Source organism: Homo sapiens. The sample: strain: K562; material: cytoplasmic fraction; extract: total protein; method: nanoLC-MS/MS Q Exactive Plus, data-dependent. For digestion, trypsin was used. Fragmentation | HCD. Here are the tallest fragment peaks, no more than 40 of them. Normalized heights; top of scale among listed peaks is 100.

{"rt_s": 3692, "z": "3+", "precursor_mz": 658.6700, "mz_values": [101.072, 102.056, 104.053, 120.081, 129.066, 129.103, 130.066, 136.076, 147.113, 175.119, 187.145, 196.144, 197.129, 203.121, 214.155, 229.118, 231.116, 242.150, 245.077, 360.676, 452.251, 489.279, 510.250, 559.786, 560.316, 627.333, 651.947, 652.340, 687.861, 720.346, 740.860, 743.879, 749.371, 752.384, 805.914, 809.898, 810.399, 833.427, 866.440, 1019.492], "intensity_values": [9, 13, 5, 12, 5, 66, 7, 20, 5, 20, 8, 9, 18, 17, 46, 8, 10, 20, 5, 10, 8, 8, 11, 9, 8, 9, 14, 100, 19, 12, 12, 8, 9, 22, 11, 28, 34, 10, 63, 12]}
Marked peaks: 101.072 = a1 | 102.056 = imm E | 129.066 = int(AG) | 175.119 = y1 | 214.155 = a2 | 229.118 = int(LD) | 242.150 = b2 | 245.077 = int(DE) | 360.676 = y6^2 | 452.251 = b4-18 | 489.279 = y4 | 510.250 = y9^2 | 559.786 = y10^2 | 560.316 = y5 | 652.340 = y12^2 | 687.861 = y13^2 | 720.346 = y6 | 752.384 = y14^2 | 809.898 = y15^2 | 810.399 = y15^2+i | 833.427 = y7 | 866.440 = y16^2 | 1019.492 = y9
Putative peptide: QILDEAGKVGELC(+57.02)AGKER picked at isotope +1, probability 80% / Q(+0.98)ILDEAGKVGELC(+57.02)AGKER, probability 10%
The extra dalton could be deamidation or an isotope peak.
Observed mass: 1972.988 Da (M+1 peak)